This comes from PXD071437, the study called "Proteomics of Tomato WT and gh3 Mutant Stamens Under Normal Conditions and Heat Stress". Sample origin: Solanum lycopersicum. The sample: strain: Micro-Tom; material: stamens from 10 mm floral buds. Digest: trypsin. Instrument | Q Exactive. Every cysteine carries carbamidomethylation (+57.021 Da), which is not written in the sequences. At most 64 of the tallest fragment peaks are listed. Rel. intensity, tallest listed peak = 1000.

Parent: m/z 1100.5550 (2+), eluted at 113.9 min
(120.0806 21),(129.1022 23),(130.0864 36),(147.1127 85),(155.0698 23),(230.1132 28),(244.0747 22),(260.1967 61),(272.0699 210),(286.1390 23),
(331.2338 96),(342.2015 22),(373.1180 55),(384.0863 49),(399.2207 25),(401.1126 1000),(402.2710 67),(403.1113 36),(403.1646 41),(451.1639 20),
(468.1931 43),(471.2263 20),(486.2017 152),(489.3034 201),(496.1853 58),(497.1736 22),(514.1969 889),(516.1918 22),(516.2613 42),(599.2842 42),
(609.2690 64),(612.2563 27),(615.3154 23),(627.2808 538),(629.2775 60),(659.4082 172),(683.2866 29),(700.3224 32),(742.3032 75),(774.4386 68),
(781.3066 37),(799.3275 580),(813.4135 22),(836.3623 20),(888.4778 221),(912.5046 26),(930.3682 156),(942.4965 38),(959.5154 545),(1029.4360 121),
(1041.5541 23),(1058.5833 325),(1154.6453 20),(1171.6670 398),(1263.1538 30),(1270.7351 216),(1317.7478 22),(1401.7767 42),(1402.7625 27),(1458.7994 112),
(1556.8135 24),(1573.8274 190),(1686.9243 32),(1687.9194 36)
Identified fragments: {"129.10": "y1-H2O", "130.09": "y1-NH3", "147.11": "y1", "230.11": "internal SAA", "244.07": "a2", "260.20": "y2", "272.07": "b2", "286.14": "internal IDG", "331.23": "y3", "342.20": "internal LID", "373.12": "a3", "384.09": "b3-NH3", "399.22": "internal LIDG", "401.11": "b3", "402.27": "y4", "403.16": "internal DGMV", "486.20": "a4", "489.30": "y5", "496.19": "b4-H2O", "497.17": "b4-NH3", "514.20": "b4", "599.28": "a5", "609.27": "b5-H2O", "627.28": "b5", "659.41": "y7", "742.30": "b6", "774.44": "y8", "799.33": "b7", "888.48": "y9", "930.37": "b8", "942.50": "y10-NH3", "959.52": "y10", "1029.44": "b9", "1041.55": "y11-NH3", "1058.58": "y11", "1154.65": "y12-NH3", "1171.67": "y12", "1270.74": "y13", "1401.78": "y14", "1458.80": "y15", "1573.83": "y16"}
Rank 1: CQ(-nh3)ELIDGMVLVANDGISAAIK
Confidence: likely
Observed mass: 2199.095 Da